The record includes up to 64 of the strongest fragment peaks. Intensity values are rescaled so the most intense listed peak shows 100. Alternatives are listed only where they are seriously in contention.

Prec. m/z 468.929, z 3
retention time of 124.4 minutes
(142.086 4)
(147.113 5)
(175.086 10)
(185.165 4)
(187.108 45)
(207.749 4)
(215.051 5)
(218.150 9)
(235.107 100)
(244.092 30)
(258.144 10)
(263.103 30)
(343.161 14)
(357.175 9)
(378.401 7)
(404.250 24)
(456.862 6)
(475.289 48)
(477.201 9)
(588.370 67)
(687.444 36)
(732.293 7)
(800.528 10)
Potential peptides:
1. DFVDQLVLAK[Carboxymethyl]AK 0.70
What each peak is:
| m/z | ion |
|---|---|
| 147.113 | y1 |
| 218.150 | y2 |
| 404.250 | y3 |
| 475.289 | y4 |
| 588.370 | y5 |
| 687.444 | y6 |
| 800.528 | y7 |
| 263.103 | b2 |
| 477.201 | b4 |
| 235.107 | a2 |
| 244.092 | int(DQ) |
| 258.144 | int(AK[Carboxymethyl]) |
| 343.161 | int(VDQ) |
| 357.175 | int(DQL) |

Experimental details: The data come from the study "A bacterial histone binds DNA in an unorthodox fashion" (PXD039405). Sample details: organism: Bdellovibrio bacteriovorus; material: cells; extract: whole cell extract; method: Q Exactive, HCD, 120 min gradient. Enzymatic digestion was performed using trypsin. Spectra were acquired by HCD fragmentation.